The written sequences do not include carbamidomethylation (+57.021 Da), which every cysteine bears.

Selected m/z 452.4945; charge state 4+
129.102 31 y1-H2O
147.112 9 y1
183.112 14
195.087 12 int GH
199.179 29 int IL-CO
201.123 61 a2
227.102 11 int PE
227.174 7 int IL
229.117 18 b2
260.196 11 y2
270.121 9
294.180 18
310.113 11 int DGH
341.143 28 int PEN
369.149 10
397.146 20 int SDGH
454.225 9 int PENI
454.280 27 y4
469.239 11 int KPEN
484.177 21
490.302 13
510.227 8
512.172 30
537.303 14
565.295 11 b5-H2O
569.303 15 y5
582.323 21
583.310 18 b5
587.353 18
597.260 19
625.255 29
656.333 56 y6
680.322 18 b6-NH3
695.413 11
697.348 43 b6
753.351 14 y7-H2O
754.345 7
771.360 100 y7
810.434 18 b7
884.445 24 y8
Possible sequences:
1. DLKPENILLDSDGHIK | 99%
Formula: C79H131N21O27
Calculated monoisotopic mass: 1805.9523 Da
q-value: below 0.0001
Protein: non-specific serine/threonine protein kinase (MEDL_26216, A0A8S3RZG8)
Location: 184-199
Protein's organism: Mytilus edulis
Observed mass: 1805.949 Da

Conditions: Taxonomy: Mytilus edulis. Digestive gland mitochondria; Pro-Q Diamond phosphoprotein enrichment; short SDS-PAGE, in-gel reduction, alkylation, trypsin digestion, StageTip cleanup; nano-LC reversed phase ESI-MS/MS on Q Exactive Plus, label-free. Sample details: material: digestive gland mitochondria; extract: phosphoprotein enrichment; treatment: hypoxia-reoxygenation (10 min anoxia, 15 min reoxygenation). Digestion was done with trypsin.